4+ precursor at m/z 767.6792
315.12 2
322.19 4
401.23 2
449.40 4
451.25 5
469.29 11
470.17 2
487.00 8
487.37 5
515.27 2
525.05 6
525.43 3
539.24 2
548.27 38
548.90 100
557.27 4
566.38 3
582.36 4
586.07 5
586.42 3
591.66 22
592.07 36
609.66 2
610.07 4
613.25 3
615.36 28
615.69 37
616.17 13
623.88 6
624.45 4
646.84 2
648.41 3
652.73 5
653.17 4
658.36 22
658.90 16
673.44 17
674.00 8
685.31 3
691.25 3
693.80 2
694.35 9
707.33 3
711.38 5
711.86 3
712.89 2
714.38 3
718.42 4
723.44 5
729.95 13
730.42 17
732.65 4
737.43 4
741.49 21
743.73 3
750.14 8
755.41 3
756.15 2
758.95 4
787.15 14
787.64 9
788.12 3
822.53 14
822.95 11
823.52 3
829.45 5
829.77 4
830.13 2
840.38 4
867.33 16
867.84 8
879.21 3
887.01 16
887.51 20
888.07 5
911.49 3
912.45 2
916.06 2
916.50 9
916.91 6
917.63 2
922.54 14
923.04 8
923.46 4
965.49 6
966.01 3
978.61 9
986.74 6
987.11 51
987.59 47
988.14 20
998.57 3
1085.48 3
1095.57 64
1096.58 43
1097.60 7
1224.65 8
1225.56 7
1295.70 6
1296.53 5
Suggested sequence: (+304.21)-K(+304.21)APLLDVLNAEAEPSAEELFFR - firm, 99%
PTMs: a TMTpro tag on the N-terminus and a TMTpro tag on K1
Elemental formula: C128[13C]14H225N29[15N]4O41
Monoisotopic mass: 3066.6887 Da
Intensity explained: 35%
Bond coverage: 14 of 21
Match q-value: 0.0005
Protein: Uncharacterized protein (KY5_4965, A0A291QEV2)
Precursor neutral mass: 3066.688 Da
Order not shown by the fragments: A2-V7, S15-A16, F21-R22
Interpreted peaks: 322.19 y2; 469.29 y3; 470.17 y3+i; 548.27 y9²⁺; 582.36 y4; 648.41 y11²⁺; 673.44 b7²⁺; 694.35 y5-NH3; 711.38 y5; 730.42 b8²⁺; 737.43 b1; 787.15 b9²⁺; 822.95 b10²⁺; 840.38 y6; 887.01 b11²⁺; 922.54 b12²⁺; 987.11 b13²⁺; 998.57 y8; 1095.57 y9; 1096.58 y9+i; 1224.65 y10; 1225.56 y10+i; 1295.70 y11; 1296.53 y11+i

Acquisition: Origin (species): Streptomyces formicae. Recorded for this sample: material: whole-cell biomass; medium: SFM agar; time: 5 days growth. Digestion of the proteins employed trypsin. These are CID spectra acquired on Orbitrap Eclipse. Expect fragment mass errors of up to 0.5 m/z.